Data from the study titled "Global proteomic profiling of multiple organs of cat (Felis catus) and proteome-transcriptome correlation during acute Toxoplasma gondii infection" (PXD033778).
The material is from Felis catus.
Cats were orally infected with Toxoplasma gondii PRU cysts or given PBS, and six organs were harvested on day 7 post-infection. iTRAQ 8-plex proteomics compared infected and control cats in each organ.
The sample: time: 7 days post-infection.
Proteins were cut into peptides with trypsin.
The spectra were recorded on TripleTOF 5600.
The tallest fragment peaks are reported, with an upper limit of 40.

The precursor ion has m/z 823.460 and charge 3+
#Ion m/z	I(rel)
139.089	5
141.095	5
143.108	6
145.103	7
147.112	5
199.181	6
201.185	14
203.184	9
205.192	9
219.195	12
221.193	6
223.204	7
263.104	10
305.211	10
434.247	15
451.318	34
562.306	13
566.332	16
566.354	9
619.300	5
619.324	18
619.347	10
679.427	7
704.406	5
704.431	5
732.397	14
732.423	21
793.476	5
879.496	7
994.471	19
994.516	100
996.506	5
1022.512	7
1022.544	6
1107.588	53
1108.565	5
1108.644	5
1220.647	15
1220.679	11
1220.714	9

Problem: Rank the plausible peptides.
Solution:
- [+304.2054]-EQGLFDLIIINDNLDK[+304.2054], secure, 99%

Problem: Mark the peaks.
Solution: {"int. FD": 263.104, "intact tag": 305.211, "b1": 434.247, "y1": 451.318, "b2": 562.306, "y2": 566.354, "b3": 619.324, "y3": 679.427, "b4": 732.423, "y4": 793.476, "b5": 879.496, "b6": 994.516, "y6": 1022.544, "b7": 1107.588, "b8": 1220.679}

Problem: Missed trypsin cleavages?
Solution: No site was missed.